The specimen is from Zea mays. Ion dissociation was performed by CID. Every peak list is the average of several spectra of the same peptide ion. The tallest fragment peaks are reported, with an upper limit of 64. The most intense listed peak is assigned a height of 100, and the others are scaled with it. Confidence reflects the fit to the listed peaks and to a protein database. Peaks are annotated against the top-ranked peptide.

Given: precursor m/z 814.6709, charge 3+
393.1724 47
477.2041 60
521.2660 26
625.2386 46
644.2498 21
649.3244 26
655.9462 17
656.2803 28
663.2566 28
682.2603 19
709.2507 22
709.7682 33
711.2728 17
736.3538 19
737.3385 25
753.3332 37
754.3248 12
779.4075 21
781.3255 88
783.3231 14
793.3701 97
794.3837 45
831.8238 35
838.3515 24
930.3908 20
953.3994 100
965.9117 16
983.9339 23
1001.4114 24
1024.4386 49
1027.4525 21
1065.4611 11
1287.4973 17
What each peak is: y4 (393.1724), y9^2 (477.2041), y5 (521.2660), b5 (625.2386), y6 (649.3244), b6 (682.2603), y7 (736.3538), a7 (753.3332), a7 isotope (754.3248), b7 (781.3255), y8 (793.3701), y8 isotope (794.3837), b8 (838.3515), y9 (953.3994), y19^2 (965.9117), b9 (1001.4114), y10 (1024.4386), b12 (1287.4973)
Possible sequences:
1. YC(cam)GMLGVGYGDNMAC(cam)GSQKPYGG	99%
Modifications: carbamidomethylation on C2 and carbamidomethylation on C15
Elemental formula: C102H152N28O34S4
Calculated monoisotopic mass: 2440.9909 Da
Matched intensity: 69%
Cleavages seen: 14 of 22
Residues whose order the peaks leave open: Y1-M4, G10-N12, P20-G23